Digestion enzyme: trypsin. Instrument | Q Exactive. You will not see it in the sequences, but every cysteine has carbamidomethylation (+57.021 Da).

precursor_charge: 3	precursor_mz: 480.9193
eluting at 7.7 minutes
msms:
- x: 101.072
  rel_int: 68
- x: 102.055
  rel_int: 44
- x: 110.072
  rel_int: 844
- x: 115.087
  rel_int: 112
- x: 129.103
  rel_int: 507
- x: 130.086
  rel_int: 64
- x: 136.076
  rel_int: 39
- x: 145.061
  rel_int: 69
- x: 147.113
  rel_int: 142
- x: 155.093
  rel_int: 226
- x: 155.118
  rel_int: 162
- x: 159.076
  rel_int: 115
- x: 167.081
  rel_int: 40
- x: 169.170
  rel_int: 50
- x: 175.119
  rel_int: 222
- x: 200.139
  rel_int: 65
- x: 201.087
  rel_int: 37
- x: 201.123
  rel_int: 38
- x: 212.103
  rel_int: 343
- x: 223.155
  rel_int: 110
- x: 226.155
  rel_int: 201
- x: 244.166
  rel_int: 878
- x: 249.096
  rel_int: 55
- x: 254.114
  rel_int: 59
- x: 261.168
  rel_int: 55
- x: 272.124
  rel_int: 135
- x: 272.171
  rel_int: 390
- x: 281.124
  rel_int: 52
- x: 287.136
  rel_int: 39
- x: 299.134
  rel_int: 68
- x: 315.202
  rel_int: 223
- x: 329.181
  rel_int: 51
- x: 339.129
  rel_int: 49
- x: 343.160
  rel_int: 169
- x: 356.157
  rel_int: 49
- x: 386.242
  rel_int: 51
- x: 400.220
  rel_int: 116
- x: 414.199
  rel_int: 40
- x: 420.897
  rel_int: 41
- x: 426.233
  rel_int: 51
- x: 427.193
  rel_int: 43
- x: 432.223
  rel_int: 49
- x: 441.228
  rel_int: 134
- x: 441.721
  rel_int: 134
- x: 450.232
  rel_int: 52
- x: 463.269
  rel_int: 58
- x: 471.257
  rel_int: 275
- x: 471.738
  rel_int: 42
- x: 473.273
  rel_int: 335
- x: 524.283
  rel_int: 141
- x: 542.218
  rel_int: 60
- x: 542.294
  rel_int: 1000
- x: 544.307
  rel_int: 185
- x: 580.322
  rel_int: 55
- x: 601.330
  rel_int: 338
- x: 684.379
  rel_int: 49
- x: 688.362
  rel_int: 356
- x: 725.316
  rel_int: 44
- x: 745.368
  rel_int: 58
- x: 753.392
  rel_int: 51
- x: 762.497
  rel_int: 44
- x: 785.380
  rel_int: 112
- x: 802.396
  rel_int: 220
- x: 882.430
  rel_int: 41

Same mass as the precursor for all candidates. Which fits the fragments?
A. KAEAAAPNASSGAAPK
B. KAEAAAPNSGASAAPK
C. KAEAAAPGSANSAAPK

B, that is, KAEAAAPNSGASAAPK. Totals of matched b and y ions: 13 for A, 16 for B and 12 for C.

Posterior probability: 0.99
Assignments: {"b6": 542.294, "y2": 244.166, "y1-H2O": 129.103, "y8": 688.362, "int. PN": 212.103, "y7": 601.330, "y5": 473.273, "b5": 471.257, "y3": 315.202, "y9": 802.396, "y2-H2O": 226.155, "y6": 544.307, "int. AEAA": 343.160, "y1": 147.113, "b6-H2O": 524.283, "int. AEA": 272.124, "y10-NH3++": 441.721, "y10-H2O++": 441.228, "b4": 400.220, "int. AS": 159.076, "y9-NH3": 785.380, "int. SG": 145.061, "int. PNS": 299.134, "b2": 200.139, "y1-NH3": 130.086, "int. AEA-H2O": 254.114, "int. PNS-H2O": 281.124, "y10++": 450.232, "b3": 329.181, "b8": 753.392, "y4": 386.242, "int. PNSG": 356.157, "Imm-E": 102.055, "int. PNSGA": 427.193, "y10-NH3": 882.430, "int. GASA": 287.136, "int. AE": 201.087}